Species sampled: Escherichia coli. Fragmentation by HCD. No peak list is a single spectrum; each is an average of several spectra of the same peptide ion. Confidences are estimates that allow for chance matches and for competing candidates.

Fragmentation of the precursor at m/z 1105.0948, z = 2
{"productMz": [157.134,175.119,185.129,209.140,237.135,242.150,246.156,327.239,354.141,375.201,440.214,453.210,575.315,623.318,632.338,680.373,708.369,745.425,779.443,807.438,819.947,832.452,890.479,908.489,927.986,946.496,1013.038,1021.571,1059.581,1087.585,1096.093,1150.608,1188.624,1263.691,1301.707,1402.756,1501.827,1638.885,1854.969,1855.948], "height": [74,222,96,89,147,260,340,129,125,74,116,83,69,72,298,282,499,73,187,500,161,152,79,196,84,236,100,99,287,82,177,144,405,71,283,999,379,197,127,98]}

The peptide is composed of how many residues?
It contains 21 residues.

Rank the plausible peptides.
1. ALGISEHVTLELNSIGSLEAR, 0.99

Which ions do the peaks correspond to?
{"157.134": "a2", "175.119": "y1", "185.129": "b2", "209.140": "internal HV-CO", "237.135": "internal HV", "242.150": "b3", "246.156": "y2", "354.141": "internal SEH", "375.201": "y3", "453.210": "internal SEHV", "575.315": "y5", "632.338": "y6", "680.373": "b13-H2O²⁺", "708.369": "b7", "745.425": "y7", "779.443": "a8", "807.438": "b8", "819.947": "y15²⁺", "832.452": "y8", "890.479": "b9-H2O", "908.489": "b9", "927.986": "y17²⁺", "946.496": "y9", "1013.038": "y19²⁺", "1021.571": "b10", "1059.581": "y10", "1096.093": "p-H2O²⁺", "1150.608": "b11", "1188.624": "y11", "1263.691": "b12", "1301.707": "y12", "1402.756": "y13", "1501.827": "y14", "1638.885": "y15", "1854.969": "y17", "1855.948": "y17+i"}

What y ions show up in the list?
y1, y2, y3, y5, y6, y7, y8, y9, y10, y11, y12, y13, y14, y15, y17 and y19.

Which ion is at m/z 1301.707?
m/z 1301.707 = y12; the last 12 residues (LELNSIGSLEAR), charge 1+.

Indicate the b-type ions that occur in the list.
b2, b3, b7, b8, b9, b10, b11 and b12.